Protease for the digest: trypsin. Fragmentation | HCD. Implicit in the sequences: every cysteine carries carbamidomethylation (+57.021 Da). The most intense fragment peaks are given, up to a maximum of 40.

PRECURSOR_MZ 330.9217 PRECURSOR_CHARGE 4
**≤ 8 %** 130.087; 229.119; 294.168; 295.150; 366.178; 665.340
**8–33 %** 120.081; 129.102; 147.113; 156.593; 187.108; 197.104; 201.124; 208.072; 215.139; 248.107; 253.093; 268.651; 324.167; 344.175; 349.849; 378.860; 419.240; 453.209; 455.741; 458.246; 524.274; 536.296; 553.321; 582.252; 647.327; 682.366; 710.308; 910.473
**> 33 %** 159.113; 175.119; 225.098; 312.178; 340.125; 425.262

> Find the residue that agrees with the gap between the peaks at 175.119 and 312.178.
The separation is 137.059, consistent with histidine (H) at residue mass 137.059.

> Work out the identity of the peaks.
{"y1": 175.119, "y2": 312.178, "y2^2": 156.593, "y3": 425.262, "y4": 553.321, "y5": 682.366, "y7": 910.473, "y7^2": 455.741, "y8^2": 524.274, "y8^3": 349.849, "y9^3": 378.860, "b2": 187.108, "y2-H2O": 294.168, "y2-NH3": 295.150, "y4-NH3": 536.296, "y4-NH3^2": 268.651, "y5-NH3": 665.340, "a2": 159.113, "int. SH-CO": 197.104, "int. DL-CO": 201.124, "int. SH": 225.098, "int. DL": 229.119, "int. HD": 253.093, "int. VSH": 324.167, "int. SHD": 340.125, "int. HDL": 366.178, "int. SHDL": 453.209}

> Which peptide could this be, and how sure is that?
SVSHDLEQLHR, high

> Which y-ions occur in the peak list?
y1, y2, y3, y4, y5, y7, y8 and y9.

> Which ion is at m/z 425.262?
m/z 425.262 is identified as y3, representing the last 3 residues (LHR), charge 1+.